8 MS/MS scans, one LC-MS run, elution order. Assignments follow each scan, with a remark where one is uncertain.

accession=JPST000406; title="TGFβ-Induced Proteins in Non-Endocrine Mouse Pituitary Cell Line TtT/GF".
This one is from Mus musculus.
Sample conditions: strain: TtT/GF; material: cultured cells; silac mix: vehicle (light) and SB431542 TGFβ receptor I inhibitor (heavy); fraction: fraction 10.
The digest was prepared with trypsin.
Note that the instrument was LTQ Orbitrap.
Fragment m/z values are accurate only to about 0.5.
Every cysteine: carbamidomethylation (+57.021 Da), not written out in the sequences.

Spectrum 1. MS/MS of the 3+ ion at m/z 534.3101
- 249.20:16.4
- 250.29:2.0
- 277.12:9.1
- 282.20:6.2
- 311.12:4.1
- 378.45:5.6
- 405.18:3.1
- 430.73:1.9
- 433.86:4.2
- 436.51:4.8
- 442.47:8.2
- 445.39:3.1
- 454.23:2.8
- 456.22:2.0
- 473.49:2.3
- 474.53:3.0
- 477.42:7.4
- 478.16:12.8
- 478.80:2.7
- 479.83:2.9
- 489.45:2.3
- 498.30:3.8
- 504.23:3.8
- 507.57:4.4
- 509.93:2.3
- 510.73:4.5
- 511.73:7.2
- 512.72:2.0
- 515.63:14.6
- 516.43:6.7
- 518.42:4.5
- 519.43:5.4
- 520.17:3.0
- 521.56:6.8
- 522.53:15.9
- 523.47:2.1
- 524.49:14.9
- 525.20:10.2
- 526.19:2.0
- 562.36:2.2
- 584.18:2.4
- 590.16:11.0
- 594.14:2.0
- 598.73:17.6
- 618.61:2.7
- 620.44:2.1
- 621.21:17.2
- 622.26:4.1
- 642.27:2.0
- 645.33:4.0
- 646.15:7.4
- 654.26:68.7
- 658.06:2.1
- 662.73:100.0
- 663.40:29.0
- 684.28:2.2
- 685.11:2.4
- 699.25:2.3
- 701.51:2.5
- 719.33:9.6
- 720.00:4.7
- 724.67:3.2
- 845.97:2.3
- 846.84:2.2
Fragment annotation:
m/z 282.20: y2 +TR[Label:13C(6)]
m/z 524.49: y4 +LE
m/z 621.21: y5 +P
m/z 478.16: y8^2 +AEK[Label:13C(6)]
m/z 598.73: y10^2 +QL
m/z 662.73: y11^2 +Q
m/z 719.33: y12^2 +L
m/z 277.12: b2 +YL
m/z 405.18: b3 +Q
m/z 249.20: a2
m/z 442.47: y11^3 or y7^2
m/z 654.26: y11-H2O^2 or y11-NH3^2
m/z 622.26: y5 M+1
Interpretation: YLQQLAEK[Label:13C(6)]PLETR[Label:13C(6)]
Certainty: almost certain, 99%

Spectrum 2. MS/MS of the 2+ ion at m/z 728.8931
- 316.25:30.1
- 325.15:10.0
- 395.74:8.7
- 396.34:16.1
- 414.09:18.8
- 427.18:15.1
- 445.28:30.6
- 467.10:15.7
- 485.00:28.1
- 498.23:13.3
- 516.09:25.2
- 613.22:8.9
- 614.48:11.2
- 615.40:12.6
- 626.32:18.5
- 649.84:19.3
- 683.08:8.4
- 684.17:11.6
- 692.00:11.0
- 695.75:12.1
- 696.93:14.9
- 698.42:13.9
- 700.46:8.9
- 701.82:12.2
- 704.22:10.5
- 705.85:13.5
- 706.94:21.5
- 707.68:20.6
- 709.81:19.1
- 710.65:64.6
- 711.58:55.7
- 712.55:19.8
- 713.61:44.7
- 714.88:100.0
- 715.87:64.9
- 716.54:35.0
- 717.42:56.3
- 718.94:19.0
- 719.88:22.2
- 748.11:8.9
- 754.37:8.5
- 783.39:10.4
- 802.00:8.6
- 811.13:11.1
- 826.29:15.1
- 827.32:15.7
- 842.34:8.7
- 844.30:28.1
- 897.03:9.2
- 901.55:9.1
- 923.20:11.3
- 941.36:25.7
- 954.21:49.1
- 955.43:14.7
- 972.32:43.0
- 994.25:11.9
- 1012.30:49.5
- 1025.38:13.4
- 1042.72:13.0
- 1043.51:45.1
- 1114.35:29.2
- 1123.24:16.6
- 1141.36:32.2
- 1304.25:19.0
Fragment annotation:
m/z 316.25: y2 +YK[Label:13C(6)]
m/z 445.28: y3 +E
m/z 516.09: y4 +A
m/z 615.40: y5 +V
m/z 844.30: y7 +TQ
m/z 972.32: y8 +Q
m/z 1043.51: y9 +A
m/z 1114.35: y10 +A
m/z 649.84: y12^2 +LA
m/z 414.09: b5
m/z 485.00: b6 +A
m/z 613.22: b7 +Q
m/z 842.34: b9 +TQ
m/z 941.36: b10 +V
m/z 1012.30: b11 +A
m/z 1141.36: b12 +E
m/z 826.29: y7-H2O
m/z 827.32: y7-NH3
m/z 1025.38: y9-H2O
m/z 325.15: b4-H2O
m/z 467.10: b6-H2O
m/z 923.20: b10-H2O
m/z 994.25: b11-H2O
m/z 719.88: precursor-H2O^2
Interpretation: SALAAAQTQVAEYK[Label:13C(6)]
Certainty: almost certain, 99%

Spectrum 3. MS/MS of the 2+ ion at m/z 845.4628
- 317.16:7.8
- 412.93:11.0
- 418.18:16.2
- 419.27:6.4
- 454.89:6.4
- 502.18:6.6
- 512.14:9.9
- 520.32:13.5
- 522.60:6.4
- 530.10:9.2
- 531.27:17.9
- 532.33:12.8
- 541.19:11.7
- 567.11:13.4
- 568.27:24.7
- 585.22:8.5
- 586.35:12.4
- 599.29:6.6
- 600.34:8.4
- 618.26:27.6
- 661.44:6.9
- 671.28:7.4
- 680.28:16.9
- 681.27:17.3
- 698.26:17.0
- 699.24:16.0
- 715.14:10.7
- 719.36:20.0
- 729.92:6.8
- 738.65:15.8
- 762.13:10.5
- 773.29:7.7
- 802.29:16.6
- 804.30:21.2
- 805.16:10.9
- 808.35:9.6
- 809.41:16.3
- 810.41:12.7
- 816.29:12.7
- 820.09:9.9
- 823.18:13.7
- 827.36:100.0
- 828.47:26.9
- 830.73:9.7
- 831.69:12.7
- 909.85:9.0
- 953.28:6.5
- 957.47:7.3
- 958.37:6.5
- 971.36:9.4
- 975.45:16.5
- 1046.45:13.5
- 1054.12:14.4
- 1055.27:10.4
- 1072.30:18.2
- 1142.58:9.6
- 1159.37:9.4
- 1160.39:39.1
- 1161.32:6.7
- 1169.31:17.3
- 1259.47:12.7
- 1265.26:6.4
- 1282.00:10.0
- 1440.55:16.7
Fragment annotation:
m/z 618.26: y6
m/z 719.36: y7 +T
m/z 975.45: y9 +QQ
m/z 1046.45: y10 +A
m/z 1160.39: y11 +N
m/z 1259.47: y12 +V
m/z 530.10: b5
m/z 715.14: b7 +NA
m/z 971.36: b9 +QQ
m/z 1072.30: b10 +T
m/z 1169.31: b11 +P
m/z 1440.55: b14 +LGT
m/z 957.47: y9-H2O
m/z 1142.58: y11-H2O
m/z 412.93: b4-H2O
m/z 512.14: b5-H2O
m/z 698.26: b7-NH3
m/z 953.28: b9-H2O
m/z 502.18: a5
m/z 1161.32: y11 M+1
Interpretation: SETLVNAQQTPLGTPK[Label:13C(6)]
Certainty: almost certain, 99%

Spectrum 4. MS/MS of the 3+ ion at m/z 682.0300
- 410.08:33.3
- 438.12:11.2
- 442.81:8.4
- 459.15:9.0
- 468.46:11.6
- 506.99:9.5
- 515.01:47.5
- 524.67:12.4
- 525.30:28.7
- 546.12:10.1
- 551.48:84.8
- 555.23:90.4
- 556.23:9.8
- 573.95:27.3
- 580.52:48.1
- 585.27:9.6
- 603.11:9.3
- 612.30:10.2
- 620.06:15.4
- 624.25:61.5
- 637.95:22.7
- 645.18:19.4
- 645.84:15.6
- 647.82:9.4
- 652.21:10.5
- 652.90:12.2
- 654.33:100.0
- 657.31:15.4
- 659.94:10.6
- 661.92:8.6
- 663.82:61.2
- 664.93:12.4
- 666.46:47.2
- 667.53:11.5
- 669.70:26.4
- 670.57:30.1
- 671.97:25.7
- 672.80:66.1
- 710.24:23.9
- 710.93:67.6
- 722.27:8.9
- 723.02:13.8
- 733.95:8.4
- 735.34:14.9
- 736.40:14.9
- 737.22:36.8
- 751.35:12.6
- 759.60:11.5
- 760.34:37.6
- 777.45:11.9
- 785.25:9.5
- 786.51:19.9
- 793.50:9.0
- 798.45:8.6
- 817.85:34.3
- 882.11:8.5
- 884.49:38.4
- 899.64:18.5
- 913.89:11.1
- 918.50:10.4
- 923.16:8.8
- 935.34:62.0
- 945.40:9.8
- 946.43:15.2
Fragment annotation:
m/z 410.08: y4
m/z 525.30: y5 +D
m/z 624.25: y6 +V
m/z 737.22: y7 +I
m/z 884.49: y8 +F
m/z 506.99: y9^2 +Q
m/z 555.23: y10^2 +P
m/z 612.30: y11^2 +N
m/z 935.34: b8
m/z 580.52: b10^2 +PQ
m/z 654.33: b11^2 +F
m/z 710.93: b12^2 +I
m/z 760.34: b13^2 +V
m/z 817.85: b14^2 +D
m/z 882.11: b16^2 +GA
m/z 585.27: b5-H2O
Interpretation: R[Label:13C(6)]PTELMSNPQFIVDGATR[Label:13C(6)]
Certainty: almost certain, 99%

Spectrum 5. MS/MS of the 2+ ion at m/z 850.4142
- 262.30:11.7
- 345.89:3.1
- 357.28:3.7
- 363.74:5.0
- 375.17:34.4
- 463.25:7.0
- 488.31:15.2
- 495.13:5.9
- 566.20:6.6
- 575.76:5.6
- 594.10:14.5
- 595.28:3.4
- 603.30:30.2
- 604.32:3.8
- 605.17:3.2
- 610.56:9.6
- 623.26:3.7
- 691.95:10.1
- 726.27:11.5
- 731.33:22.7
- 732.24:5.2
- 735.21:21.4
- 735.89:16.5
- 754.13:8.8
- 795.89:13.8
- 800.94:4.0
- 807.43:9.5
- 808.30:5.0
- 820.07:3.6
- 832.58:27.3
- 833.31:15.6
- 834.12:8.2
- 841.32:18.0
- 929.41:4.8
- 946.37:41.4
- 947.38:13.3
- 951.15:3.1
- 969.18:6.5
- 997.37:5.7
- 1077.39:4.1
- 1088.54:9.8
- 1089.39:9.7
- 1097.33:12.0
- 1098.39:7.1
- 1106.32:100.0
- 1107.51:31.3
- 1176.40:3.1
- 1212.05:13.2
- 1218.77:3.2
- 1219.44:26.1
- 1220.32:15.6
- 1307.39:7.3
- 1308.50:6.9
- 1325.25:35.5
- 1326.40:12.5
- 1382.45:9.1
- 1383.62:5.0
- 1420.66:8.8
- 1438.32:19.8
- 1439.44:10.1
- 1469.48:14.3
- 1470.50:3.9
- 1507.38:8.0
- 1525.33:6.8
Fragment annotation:
m/z 969.18: y8
m/z 488.31: b4
m/z 731.33: b6 +NE
m/z 841.32: precursor-H2O^2
m/z 732.24: b6 M+1
Interpretation: IFINNEWQNSESGR[Label:13C(6)]
Certainty: about even, 40%

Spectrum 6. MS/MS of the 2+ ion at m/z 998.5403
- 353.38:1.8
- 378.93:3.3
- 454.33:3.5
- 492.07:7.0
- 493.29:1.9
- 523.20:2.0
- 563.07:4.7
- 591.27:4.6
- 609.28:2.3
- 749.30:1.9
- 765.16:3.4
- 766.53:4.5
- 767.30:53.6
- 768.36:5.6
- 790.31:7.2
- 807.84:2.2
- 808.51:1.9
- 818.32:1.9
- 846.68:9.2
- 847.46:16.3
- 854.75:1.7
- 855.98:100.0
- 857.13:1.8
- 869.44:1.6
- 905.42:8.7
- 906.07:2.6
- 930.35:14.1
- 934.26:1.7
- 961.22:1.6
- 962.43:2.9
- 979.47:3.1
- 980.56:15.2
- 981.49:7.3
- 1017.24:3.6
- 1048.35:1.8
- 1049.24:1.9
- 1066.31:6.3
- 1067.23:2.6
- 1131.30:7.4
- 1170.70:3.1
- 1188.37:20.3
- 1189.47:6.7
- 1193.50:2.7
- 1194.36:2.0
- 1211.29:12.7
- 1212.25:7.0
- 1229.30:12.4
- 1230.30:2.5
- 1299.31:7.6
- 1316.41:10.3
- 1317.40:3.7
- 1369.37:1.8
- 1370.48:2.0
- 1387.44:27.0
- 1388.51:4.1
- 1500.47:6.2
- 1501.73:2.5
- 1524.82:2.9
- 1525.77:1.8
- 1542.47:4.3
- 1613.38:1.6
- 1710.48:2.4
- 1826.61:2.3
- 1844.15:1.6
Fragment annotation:
m/z 767.30: y7
m/z 930.35: y8 +Y
m/z 1017.24: y9 +S
m/z 1131.30: y10 +N
m/z 1188.37: y11 +G
m/z 1316.41: y12 +Q
m/z 1387.44: y13 +A
m/z 1500.47: y14 +I
m/z 855.98: y16^2 +PL
m/z 905.42: y17^2 +V
m/z 609.28: b6
m/z 979.47: b10
m/z 1066.31: b11 +S
m/z 1229.30: b12 +Y
m/z 1542.47: b15 +PSE
m/z 1299.31: y12-NH3
m/z 1370.48: y13-NH3
m/z 846.68: y16-H2O^2
m/z 591.27: b6-H2O
m/z 790.31: b8-H2O
m/z 962.43: b10-NH3
m/z 1048.35: b11-H2O
m/z 1211.29: b12-H2O
m/z 1826.61: b18-NH3
m/z 768.36: y7 M+1
m/z 1067.23: b11 M+1
m/z 1189.47: y11 M+1
m/z 1212.25: b12-H2O M+1
m/z 1230.30: b12 M+1
m/z 1317.40: y12 M+1
m/z 1388.51: y13 M+1
Interpretation: VSVPLIAQGNSYPSETTVK[Label:13C(6)]
Certainty: almost certain, 99%

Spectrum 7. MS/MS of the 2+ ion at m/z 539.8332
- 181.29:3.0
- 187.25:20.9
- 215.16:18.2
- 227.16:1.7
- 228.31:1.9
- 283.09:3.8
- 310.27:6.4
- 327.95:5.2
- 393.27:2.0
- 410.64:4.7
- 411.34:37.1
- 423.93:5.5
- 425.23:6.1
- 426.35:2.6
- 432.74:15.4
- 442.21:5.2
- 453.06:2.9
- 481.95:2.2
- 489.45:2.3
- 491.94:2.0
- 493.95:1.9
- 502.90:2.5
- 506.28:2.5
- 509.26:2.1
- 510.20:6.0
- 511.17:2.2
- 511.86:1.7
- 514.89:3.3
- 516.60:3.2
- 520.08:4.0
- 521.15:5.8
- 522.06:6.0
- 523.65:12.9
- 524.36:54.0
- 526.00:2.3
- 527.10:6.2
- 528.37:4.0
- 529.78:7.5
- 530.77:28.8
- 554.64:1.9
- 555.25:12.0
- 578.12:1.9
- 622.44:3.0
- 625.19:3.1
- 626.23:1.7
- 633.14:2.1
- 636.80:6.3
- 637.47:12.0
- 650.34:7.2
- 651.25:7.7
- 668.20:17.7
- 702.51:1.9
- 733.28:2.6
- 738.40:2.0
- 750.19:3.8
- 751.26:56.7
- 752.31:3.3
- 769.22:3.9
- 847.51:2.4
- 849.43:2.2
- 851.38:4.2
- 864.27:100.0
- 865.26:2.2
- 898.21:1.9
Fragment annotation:
m/z 411.34: y3 +TER[Label:13C(6)]
m/z 524.36: y4 +L
m/z 637.47: y5 +I
m/z 751.26: y6 +N
m/z 864.27: y7 +I
m/z 432.74: y7^2
m/z 215.16: b2 +TL
m/z 442.21: b4 +IN
m/z 555.25: b5 +I
m/z 668.20: b6 +L
m/z 506.28: y4-H2O
m/z 733.28: y6-H2O
m/z 847.51: y7-NH3
m/z 425.23: b4-NH3
m/z 650.34: b6-H2O
m/z 187.25: a2
m/z 530.77: precursor-H2O^2
m/z 865.26: y7 M+1
Interpretation: TLINILTER[Label:13C(6)]
Certainty: almost certain, 99%

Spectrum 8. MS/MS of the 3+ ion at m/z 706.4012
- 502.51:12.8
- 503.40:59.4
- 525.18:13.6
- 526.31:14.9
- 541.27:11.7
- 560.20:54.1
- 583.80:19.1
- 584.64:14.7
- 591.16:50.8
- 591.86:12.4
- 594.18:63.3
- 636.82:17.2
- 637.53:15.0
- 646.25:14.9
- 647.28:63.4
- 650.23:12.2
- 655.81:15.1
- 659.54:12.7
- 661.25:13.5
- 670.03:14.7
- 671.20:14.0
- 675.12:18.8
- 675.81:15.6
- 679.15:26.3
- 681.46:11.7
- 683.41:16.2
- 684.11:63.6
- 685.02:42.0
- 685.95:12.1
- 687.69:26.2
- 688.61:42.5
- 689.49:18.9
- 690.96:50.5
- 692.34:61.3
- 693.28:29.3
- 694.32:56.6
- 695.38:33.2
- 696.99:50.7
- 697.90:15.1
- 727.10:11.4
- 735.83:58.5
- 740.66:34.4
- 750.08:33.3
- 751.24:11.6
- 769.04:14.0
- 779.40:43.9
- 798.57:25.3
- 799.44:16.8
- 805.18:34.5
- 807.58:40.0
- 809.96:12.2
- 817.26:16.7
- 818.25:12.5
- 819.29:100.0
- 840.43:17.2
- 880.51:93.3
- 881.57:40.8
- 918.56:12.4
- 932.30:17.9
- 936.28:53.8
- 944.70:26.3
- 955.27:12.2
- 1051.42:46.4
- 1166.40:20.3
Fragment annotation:
m/z 503.40: y5
m/z 560.20: y6 +G
m/z 647.28: y7 +S
m/z 817.26: y9 +GI
m/z 591.16: y13^2
m/z 655.81: y14^2 +E
m/z 684.11: y15^2 +G
m/z 740.66: y16^2 +L
m/z 805.18: y18^2 +GA
m/z 840.43: y19^2 +A
m/z 936.28: b11
m/z 594.18: b14^2 +PGP
m/z 735.83: b17^2 +LGI
m/z 779.40: b18^2 +S
m/z 807.58: b10 or b19^2
Interpretation: GLPGIAGALGEPGPLGISGPPGAR[Label:13C(6)]
Certainty: highly likely, 90%